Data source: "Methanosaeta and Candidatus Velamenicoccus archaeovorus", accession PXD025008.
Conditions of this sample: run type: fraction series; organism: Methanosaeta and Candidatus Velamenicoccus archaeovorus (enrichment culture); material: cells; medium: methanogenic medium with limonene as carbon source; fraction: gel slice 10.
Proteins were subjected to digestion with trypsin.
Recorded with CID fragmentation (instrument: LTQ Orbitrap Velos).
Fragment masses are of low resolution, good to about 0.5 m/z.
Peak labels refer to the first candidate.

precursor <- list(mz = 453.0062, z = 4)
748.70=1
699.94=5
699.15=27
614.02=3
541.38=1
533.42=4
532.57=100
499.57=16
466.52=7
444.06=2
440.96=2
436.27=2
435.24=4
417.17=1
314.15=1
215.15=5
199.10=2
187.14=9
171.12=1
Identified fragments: {"a2": 187.14, "b2": 215.15, "y12+++": 466.52, "y13+++": 499.57, "y14+++": 532.57, "y10++": 614.02, "y12++": 699.15}
Possible identities: {"TIVVGLDMAHEVLQKR": 0.90}
Formula: C79H137N23O23S | Calculated mass: 1807.9978 Da | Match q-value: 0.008 | Precursor neutral mass: 1807.996 Da